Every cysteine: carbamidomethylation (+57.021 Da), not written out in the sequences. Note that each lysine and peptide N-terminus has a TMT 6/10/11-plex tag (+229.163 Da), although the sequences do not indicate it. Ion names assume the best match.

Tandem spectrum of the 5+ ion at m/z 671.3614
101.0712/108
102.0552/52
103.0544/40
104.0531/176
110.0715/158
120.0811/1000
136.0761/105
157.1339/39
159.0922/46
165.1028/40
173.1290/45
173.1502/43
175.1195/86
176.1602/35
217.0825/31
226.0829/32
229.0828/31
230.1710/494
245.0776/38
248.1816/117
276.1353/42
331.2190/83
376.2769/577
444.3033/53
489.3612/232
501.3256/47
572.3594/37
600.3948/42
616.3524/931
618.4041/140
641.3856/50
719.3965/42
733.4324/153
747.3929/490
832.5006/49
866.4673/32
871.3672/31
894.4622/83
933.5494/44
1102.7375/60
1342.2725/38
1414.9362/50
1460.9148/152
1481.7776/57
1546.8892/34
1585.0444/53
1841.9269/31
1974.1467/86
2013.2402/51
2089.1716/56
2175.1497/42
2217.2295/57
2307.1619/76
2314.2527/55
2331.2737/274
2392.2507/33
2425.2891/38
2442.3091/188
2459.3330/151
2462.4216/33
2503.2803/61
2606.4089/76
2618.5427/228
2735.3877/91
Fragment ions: 376.2769 -> y1; 489.3612 -> y2; 618.4041 -> y3; 733.4324 -> y4; 832.5006 -> y5; 933.5494 -> y6; 1460.9148 -> y9; 1974.1467 -> y13; 2089.1716 -> y14; 2217.2295 -> y15; 2331.2737 -> y16; 2459.3330 -> y17; 2606.4089 -> y18; 331.2190 -> b1; 444.3033 -> b2; 501.3256 -> b3; 616.3524 -> b4; 747.3929 -> b5; 894.4622 -> b6; 2307.1619 -> b16; 2735.3877 -> b20; 600.3948 -> y3-H2O; 2314.2527 -> y16-NH3; 2442.3091 -> y17-NH3; 2503.2803 -> b18-H2O; 719.3965 -> a5; 866.4673 -> a6; 217.0825 -> internal DE-CO; 245.0776 -> internal DE; 276.1353 -> internal FQ; 101.0712 -> Q immonium; 102.0552 -> E immonium; 104.0531 -> M immonium; 120.0811 -> F immonium; 230.1710 -> whole tag
Interpretation: TIGDMFQNQDRNQDGKITVDELK
Estimated probability: 99%
Modifications: only the fixed ones
Molecular formula: C135[13C]12H241N36[15N]3O47S
Theoretical neutral mass: 3351.7701 Da
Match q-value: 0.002
Source protein: Peptidyl-prolyl cis-trans isomerase FKBP10 (FKBP10, Q96AY3)
Taxon: Homo sapiens
Residues the ladder does not order: R11-D14, G15-K16

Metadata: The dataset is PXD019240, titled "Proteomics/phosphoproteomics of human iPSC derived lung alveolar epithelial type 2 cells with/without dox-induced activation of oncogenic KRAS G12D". The sample analysed here came from Homo sapiens. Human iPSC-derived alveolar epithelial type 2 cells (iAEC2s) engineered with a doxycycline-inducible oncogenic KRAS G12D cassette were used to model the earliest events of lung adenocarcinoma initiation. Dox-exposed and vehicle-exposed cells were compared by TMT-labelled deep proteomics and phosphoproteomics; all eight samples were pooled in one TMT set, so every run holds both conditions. The sample: strain: iPSC line with NKX2-1 GFP and SFTPC tdTomato reporters; material: iPSC-derived alveolar epithelial type 2 cells; genotype: doxycycline-inducible KRAS G12D in AAVS1; extract: whole proteome; tmt mix: doxycycline vs vehicle. Enzyme used for proteolysis: trypsin. The mass spectrometer was Q Exactive HF-X. Multiply charged fragments may be listed at their singly charged m/z, since the data were charge-deconvoluted.